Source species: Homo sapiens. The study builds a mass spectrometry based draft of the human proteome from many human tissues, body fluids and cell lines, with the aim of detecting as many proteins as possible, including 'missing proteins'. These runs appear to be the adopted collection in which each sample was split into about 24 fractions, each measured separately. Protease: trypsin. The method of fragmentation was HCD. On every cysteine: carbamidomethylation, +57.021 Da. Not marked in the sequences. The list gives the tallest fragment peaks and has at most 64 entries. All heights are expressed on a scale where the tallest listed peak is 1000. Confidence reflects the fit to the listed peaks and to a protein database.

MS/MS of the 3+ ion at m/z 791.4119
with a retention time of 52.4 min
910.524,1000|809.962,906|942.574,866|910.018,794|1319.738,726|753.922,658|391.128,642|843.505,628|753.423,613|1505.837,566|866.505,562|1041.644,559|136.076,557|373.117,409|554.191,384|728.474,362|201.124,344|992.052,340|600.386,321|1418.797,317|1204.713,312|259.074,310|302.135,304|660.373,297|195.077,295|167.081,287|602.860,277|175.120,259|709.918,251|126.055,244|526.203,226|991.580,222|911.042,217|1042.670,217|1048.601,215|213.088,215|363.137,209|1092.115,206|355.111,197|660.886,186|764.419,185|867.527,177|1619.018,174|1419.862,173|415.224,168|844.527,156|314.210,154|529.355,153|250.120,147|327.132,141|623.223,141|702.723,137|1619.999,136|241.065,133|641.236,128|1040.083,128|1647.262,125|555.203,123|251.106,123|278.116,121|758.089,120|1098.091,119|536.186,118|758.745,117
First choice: (+42.01)-M(+15.99)SNYSLLSVDYVVDKAQLLR (very strong)
Mods: acetylation on the N-terminus and oxidation on M1 | Formula: C105H170N26O34S | Precursor error: +1.9 ppm | Share of listed intensity explained: 73% | Backbone bonds with an ion: 15 of 19 | Protein match: Sulfotransferase 2A1 (SULT2A1, Q06520) | Location: 228-247 | Organism: Homo sapiens | Precursor neutral mass: 2371.214 Da
Fragment annotation:
ion	m/z
y1	175.120
y4	529.355
y5	600.386
y6	728.474
y7	843.505
y8	942.574
y9	1041.644
y10	1204.713
y10 2+	602.860
y11	1319.738
y11 2+	660.373
y12	1418.797
y13	1505.837
y13 2+	753.423
y14 2+	809.962
y15 2+	866.505
y16 2+	910.018
b3	391.128
b4	554.191
b5	641.236
b2-CH4SO	213.088
b2-H2O	259.074
b3-CH4SO	327.132
b3-H2O	373.117
b4-H2O	536.186
b5-H2O	623.223
a3	363.137
int SL	201.124
int NY-CO	250.120
int NY	278.116
int SVD	302.135
int SLL	314.210
immonium Y	136.076
y13 2+ iso1	753.922
y16 2+ iso1	910.524